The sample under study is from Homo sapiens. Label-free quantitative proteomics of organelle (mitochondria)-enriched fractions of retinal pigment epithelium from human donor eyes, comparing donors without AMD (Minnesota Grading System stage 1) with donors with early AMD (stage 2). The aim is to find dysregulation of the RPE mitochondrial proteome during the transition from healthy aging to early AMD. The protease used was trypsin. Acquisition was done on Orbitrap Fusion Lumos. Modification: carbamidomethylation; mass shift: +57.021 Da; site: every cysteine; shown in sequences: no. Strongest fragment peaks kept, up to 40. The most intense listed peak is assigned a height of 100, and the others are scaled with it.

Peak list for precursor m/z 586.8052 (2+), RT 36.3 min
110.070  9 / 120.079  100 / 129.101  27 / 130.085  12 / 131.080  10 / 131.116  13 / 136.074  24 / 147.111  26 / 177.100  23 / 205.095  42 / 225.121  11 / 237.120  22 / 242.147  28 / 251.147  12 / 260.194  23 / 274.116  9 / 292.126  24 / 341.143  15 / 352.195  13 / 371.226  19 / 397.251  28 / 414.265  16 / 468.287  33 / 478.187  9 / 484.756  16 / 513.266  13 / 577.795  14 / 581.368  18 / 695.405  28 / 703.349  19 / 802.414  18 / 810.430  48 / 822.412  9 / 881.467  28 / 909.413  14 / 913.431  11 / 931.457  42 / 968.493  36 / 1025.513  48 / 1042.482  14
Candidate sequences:
1. FGSADNIAHLK, confident, 99%
Monoisotopic mass: 1171.5986 Da; Backbone bonds with an ion: 10 of 10; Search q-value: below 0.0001; Order not shown by the fragments: none
Fragment assignments:
110.070  9 [immonium H] / 120.079  100 [immonium F] / 129.101  27 [y1-H2O] / 130.085  12 [y1-NH3] / 131.080  10 [none] / 131.116  13 [none] / 136.074  24 [none] / 147.111  26 [y1] / 177.100  23 [a2] / 205.095  42 [b2] / 225.121  11 [none] / 237.120  22 [none] / 242.147  28 [none] / 251.147  12 [internal HL] / 260.194  23 [y2] / 274.116  9 [b3-H2O] / 292.126  24 [b3] / 341.143  15 [none] / 352.195  13 [none] / 371.226  19 [none] / 397.251  28 [y3] / 414.265  16 [none] / 468.287  33 [y4] / 478.187  9 [b5] / 484.756  16 [y9++] / 513.266  13 [y10++] / 577.795  14 [p-H2O++] / 581.368  18 [y5] / 695.405  28 [y6] / 703.349  19 [none] / 802.414  18 [none] / 810.430  48 [y7] / 822.412  9 [none] / 881.467  28 [y8] / 909.413  14 [none] / 913.431  11 [none] / 931.457  42 [none] / 968.493  36 [none] / 1025.513  48 [none] / 1042.482  14 [none]